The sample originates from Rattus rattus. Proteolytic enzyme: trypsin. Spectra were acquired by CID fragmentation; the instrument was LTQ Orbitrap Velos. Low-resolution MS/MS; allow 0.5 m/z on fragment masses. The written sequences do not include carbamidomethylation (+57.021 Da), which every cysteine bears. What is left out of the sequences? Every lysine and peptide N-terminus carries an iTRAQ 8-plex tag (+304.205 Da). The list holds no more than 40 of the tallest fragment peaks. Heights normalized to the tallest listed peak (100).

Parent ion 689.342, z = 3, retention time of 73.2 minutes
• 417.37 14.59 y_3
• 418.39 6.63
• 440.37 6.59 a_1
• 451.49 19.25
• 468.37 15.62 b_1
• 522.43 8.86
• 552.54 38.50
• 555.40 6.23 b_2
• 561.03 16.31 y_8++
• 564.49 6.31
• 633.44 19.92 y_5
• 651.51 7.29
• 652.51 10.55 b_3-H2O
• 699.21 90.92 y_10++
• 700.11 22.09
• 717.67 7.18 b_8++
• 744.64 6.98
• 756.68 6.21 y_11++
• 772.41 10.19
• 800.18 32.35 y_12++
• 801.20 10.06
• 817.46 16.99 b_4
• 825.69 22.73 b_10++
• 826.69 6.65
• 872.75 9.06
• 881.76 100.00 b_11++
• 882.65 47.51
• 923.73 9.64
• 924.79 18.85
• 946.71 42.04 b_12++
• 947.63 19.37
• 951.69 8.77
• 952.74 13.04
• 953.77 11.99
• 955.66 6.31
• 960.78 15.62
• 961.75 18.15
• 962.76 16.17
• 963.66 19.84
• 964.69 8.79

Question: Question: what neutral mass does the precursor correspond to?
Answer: That works out to 2065.004 Da: (m/z − 1.00728) × 3.

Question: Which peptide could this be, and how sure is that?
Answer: YSDFEW(diox)LRSELER
Match confidence: 90%

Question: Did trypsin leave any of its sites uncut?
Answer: Yes, 1: after R8.

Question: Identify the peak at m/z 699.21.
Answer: Identity of m/z 699.21: y_10++ - the last 10 residues (FEWLRSELER), charge 2+.

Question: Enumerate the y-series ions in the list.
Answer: y3, y5, y8, y10, y11 and y12.